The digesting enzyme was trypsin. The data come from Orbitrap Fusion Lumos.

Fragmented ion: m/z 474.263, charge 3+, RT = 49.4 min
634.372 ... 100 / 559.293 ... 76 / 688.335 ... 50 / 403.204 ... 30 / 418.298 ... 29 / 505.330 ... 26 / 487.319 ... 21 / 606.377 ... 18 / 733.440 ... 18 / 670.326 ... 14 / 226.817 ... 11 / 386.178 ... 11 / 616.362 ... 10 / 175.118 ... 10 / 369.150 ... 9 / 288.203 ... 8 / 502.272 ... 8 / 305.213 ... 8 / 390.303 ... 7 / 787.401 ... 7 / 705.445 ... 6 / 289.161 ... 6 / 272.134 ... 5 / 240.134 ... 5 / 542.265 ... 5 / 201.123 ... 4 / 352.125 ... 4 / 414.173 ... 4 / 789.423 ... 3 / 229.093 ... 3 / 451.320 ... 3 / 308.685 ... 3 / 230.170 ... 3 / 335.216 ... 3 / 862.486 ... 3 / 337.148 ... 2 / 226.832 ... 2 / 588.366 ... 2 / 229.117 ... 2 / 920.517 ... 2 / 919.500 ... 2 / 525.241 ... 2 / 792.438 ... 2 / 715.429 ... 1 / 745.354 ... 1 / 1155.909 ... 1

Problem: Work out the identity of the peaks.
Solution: 175.12 [y1]; 289.16 [y2]; 403.20 [y3]; 502.27 [y4]; 559.29 [y5]; 688.34 [y6]; 787.40 [y7]; 418.30 [b1]; 505.33 [b2]; 634.37 [b3]; 733.44 [b4]; 862.49 [b5]; 919.50 [b6]; 272.13 [y2-NH3]; 386.18 [y3-NH3]; 542.27 [y5-NH3]; 670.33 [y6-H2O]; 487.32 [b2-H2O]; 616.36 [b3-H2O]; 715.43 [b4-H2O]; 390.30 [a1]; 606.38 [a3]; 705.45 [a4]; 201.12 [int. EV-CO]; 229.09 [int. NN]; 229.12 [int. EV]; 305.21 [whole tag]

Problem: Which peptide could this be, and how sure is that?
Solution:
1) [+304.2071]-LSEVEGVNNR - very high